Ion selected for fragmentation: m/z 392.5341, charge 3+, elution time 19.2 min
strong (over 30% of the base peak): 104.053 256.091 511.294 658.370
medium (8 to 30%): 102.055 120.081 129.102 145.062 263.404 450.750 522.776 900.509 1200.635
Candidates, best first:
- MGSEIFHNLK: 0.90
Modifications: none; Molecular formula: C52H82N14O15S; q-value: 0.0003; Protein match: Enolase (eno, A0A4P9C965); Protein positions: 181-190; Taxon: Eubacterium maltosivorans; Observed mass: 1174.580 Da; Order not shown by the fragments: G2-S3, E4-I5, H7-K10
Explained peaks: 102.055 (imm. E) | 104.053 (imm. M) | 120.081 (imm. F) | 129.102 (y1-H2O) | 145.062 (int. GS) | 450.750 (y7++) | 511.294 (y4) | 522.776 (y9++) | 658.370 (y5) | 900.509 (y7)

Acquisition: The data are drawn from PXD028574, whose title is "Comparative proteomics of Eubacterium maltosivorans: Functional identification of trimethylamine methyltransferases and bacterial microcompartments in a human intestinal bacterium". Species of origin: Eubacterium maltosivorans. Eubacterium maltosivorans, a human gut bacterium, was grown on different quaternary amines (carnitine, choline, betaine) and a further condition to identify proteins such as trimethylamine methyltransferases and bacterial microcompartment proteins involved in their degradation. Each condition was done in two biological replicates and analysed by shotgun proteomics. Conditions of this sample: material: cells; medium: basal medium with 2.5 g/L peptone and 2.5 g/L yeast extract; treatment: carnitine; dose: 20 mM; time: late exponential phase. Digestion enzyme: trypsin. For these measurements the instrument was Orbitrap Exploris 480 and fragmentation was done by HCD.